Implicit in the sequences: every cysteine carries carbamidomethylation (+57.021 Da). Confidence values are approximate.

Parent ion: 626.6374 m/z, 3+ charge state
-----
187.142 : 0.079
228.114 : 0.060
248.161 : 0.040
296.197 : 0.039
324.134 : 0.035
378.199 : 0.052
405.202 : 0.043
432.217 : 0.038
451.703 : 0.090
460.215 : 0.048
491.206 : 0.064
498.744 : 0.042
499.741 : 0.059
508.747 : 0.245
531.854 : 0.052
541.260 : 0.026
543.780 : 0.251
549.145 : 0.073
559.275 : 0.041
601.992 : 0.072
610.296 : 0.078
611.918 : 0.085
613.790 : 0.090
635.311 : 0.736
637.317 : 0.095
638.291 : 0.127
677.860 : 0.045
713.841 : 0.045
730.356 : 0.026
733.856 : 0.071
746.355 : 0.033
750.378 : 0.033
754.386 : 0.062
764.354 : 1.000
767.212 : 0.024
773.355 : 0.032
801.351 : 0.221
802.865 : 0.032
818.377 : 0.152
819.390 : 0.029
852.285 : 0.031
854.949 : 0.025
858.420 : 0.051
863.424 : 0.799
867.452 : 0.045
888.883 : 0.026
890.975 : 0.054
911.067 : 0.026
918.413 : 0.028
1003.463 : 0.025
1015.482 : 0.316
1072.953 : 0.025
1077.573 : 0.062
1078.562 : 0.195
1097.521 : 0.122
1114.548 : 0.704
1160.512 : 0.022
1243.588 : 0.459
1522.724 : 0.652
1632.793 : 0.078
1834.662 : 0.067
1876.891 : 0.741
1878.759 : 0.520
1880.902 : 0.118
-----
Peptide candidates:
1. DHASNIYK(+86.04)VEGGCITK | weak, 40%
Peaks accounted for:
| m/z | ion |
|---|---|
| 764.35 | y7 |
| 863.42 | y8 |
| 635.31 | y6 |
| 1114.55 | b9 |
| 1243.59 | b10 |
| 1015.48 | b8 |
| 801.35 | b7 |
| 638.29 | b6 |
| 1097.52 | b9-NH3 |
| 613.79 | b10-NH3++ |
| 610.30 | a6 |
| 1077.57 | y9 |
| 499.74 | b8-NH3++ |
| 378.20 | int(YK(+86.04)) |
| 248.16 | y2 |
| 432.22 | y8++ |
| 324.13 | b3 |
| 746.36 | y7-H2O |
| 773.36 | a7 |

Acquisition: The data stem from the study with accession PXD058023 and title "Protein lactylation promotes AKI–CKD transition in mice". The sample was obtained from Mus musculus. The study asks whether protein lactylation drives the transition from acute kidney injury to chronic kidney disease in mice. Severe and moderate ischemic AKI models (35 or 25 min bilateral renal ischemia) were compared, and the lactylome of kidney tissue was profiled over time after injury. Conditions of this sample: material: kidney. Protein cleavage by trypsin. What were the spectra measured on? timsTOF Pro. Fragments with a clear isotope pattern were recalculated as singly charged ions.